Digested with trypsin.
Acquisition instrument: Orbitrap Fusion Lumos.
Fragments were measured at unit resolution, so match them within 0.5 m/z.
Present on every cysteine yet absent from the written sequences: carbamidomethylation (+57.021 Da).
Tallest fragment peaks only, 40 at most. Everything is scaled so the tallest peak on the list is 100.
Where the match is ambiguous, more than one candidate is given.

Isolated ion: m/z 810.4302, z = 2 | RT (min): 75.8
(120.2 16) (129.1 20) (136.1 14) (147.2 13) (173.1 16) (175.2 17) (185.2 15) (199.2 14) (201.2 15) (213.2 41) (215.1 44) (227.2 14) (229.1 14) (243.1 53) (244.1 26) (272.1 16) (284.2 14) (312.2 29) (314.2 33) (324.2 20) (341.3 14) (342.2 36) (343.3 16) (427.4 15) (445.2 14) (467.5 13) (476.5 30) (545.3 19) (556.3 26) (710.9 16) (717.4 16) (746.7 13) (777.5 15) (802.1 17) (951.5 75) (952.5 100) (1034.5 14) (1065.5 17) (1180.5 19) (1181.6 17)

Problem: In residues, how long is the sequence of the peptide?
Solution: 14 residues.

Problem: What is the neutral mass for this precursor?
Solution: The calculation (m/z − 1.00728) × 2 returns 1618.846 Da.

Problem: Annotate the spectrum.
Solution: 175.2 [y1 +R] | 545.3 [y4 +AWL] | 717.4 [y6 +GD] | 951.5 [y8 +PH] | 476.5 [y8 2+] | 243.1 [b2 +EI] | 342.2 [b3 +V] | 556.3 [b5 +VD] | 324.2 [b3-H2O] | 215.1 [a2] | 314.2 [a3]

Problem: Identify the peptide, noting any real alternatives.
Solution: EIVVDIPHGDAWLR (99%)

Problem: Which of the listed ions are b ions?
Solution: b2, b3 and b5.